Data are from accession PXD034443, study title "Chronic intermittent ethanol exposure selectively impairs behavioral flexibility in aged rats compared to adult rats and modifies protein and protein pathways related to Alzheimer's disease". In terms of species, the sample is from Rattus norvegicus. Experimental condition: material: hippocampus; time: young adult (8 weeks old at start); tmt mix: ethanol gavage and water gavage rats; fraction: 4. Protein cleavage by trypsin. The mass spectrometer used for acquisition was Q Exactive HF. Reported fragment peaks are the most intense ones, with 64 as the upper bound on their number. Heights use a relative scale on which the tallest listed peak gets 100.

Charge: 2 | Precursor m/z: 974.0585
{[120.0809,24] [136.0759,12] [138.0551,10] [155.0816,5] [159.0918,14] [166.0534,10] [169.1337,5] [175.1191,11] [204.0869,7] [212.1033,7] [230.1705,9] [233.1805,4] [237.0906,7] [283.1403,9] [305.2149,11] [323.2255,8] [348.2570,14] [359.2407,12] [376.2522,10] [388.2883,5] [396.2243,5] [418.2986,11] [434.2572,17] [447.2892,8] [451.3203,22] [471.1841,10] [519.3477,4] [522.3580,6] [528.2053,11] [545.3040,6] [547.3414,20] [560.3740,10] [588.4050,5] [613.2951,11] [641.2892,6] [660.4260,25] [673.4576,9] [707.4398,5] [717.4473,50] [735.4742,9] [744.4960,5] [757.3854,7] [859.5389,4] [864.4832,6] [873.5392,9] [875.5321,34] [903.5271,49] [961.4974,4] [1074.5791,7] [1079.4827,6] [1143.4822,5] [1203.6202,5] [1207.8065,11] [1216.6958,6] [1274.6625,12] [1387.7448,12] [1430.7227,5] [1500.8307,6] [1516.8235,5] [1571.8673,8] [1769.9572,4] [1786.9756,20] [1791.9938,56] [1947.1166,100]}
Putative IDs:
- [TMTpro]-AALLAELSSLEADALR (very high)
Mods: a TMTpro tag on the N-terminus
Precursor error: +0.8 ppm
Intensity explained: 31%
Cleavages seen: 10 of 15
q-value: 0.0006
Order not fixed by the main ion series: S8-E11, A12-D13, A14-L15
What each peak is: y1 (175.1191), y3 (359.2407), y5 (545.3040), y9 (961.4974), y10 (1074.5791), y11 (1203.6202), y12 (1274.6625), y13 (1387.7448), y14 (1500.8307), y15 (1571.8673), b1 (376.2522), b2 (447.2892), b3 (560.3740), b4 (673.4576), b5 (744.4960), b6 (873.5392), a1 (348.2570), precursor (1947.1166), intact tag (305.2149)